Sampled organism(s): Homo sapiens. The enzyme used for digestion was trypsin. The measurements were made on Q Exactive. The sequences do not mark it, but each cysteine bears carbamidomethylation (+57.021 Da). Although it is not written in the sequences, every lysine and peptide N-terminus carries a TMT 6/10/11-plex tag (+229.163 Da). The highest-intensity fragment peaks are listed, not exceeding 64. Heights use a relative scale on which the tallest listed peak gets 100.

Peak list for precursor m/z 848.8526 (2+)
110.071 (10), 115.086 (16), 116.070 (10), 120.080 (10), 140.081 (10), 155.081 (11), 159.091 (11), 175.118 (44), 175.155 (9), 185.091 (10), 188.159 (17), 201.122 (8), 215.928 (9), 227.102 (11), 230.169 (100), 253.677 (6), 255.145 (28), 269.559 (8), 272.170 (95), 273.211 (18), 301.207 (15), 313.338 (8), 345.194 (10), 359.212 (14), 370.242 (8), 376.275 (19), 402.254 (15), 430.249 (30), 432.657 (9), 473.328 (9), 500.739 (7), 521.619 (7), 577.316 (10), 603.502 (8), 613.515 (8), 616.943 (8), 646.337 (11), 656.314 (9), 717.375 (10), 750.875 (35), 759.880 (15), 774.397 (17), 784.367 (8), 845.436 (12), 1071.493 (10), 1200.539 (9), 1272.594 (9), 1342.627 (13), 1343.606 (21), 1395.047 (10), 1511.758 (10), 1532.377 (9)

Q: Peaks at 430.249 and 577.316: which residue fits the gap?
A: The step is 147.067; phenylalanine (F) has residue mass 147.068 and matches it.

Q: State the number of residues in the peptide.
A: The peptide is 12 residues long.

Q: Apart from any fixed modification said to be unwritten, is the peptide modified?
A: Yes, namely phosphorylation on S4 and phosphorylation on S9.

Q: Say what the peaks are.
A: y1 +R 175.118; y2 +P 272.170; b1 +A 301.207; b2 +E 430.249; b3 +F 577.316; y2-NH3 255.145; y5-H3PO4 656.314; y7-H3PO4 784.367; b4-H3PO4 646.337; b5-H3PO4 717.375; b6-H3PO4 774.397; b7-H3PO4 845.436; a1 273.211; a2 402.254; int(EP) 227.102; F immonium 120.080; W immonium 159.091; cleaved tag 230.169

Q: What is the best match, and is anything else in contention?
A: AEFS[Phospho]AGAWS[Phospho]EPR, 99%

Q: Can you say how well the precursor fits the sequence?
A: The theoretical m/z is 848.8522, which gives an error of +0.5 ppm.

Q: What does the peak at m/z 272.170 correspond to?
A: The ion at m/z 272.170 is y2, corresponding to the last 2 residues (PR), charge 1+.

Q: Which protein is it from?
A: ADP-ribosylation factor-like protein 6-interacting protein 6 (ARL6IP6, Q8N6S5), residues 57 to 68.